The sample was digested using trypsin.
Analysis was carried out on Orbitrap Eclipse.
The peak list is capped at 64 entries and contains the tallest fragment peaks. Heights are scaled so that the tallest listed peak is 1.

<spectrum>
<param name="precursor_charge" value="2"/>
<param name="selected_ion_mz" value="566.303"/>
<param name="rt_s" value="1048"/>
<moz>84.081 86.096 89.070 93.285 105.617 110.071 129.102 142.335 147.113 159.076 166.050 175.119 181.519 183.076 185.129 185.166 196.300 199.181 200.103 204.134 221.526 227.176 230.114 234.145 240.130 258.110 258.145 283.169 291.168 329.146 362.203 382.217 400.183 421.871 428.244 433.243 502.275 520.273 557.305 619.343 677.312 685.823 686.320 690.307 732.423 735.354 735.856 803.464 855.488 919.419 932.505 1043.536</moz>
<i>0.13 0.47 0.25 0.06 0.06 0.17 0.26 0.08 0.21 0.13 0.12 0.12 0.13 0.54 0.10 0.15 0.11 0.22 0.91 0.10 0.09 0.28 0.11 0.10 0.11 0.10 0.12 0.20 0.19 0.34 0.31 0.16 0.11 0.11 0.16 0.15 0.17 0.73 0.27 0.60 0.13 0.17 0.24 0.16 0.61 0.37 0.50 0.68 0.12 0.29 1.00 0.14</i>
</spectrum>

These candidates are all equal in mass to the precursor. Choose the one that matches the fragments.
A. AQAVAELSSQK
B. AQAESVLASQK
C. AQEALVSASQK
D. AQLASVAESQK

Choose C, AQEALVSASQK.

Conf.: confident
Peak annotations: 84.081 imm K-NH3 | 86.096 imm L/I | 129.102 y1-H2O | 147.113 y1 | 159.076 internal SA | 183.076 b2-NH3 | 185.129 internal AL | 200.103 b2 | 230.114 internal QE-CO | 258.110 internal QE | 258.145 y2-NH3 | 329.146 b3 | 362.203 y3 | 400.183 b4 | 433.243 y4 | 520.273 y5 | 619.343 y6 | 732.423 y7 | 803.464 y8 | 932.505 y9 | 1043.536 y10-NH3